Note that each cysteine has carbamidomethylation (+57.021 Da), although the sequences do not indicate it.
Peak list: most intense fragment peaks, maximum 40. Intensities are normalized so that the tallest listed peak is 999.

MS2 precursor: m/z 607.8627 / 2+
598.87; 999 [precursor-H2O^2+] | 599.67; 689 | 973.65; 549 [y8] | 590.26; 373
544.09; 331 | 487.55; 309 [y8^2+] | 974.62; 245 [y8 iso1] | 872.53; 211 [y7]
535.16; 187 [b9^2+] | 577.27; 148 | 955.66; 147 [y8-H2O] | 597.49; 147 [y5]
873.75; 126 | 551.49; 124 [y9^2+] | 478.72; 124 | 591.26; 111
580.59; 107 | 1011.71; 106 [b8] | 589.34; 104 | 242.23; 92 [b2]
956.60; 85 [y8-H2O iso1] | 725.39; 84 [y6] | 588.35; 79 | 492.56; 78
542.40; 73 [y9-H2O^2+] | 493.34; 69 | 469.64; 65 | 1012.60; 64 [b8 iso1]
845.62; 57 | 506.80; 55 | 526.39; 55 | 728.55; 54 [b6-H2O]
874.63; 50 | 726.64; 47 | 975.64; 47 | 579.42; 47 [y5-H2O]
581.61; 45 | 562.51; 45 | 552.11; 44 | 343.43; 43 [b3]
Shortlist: {"IKTFKQQHGK": "99%"}
Mods: none
Molecular formula: C55H91N17O14
Explained intensity: 56%
Bonds covered: 7 of 9
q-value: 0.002
Species: Mus musculus

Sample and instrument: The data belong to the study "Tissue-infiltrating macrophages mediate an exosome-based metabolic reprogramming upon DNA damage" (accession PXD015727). The analysed material came from Mus musculus. Recorded for this sample: run type: fraction series; material: bone marrow-derived macrophage conditioned medium; medium: serum-free medium; time: 24 hours culture; extract: SDS-PAGE gel slices, in-gel trypsin digest. Protease: trypsin. The data come from LTQ Orbitrap. MS2 resolution: low (0.5 m/z tolerance).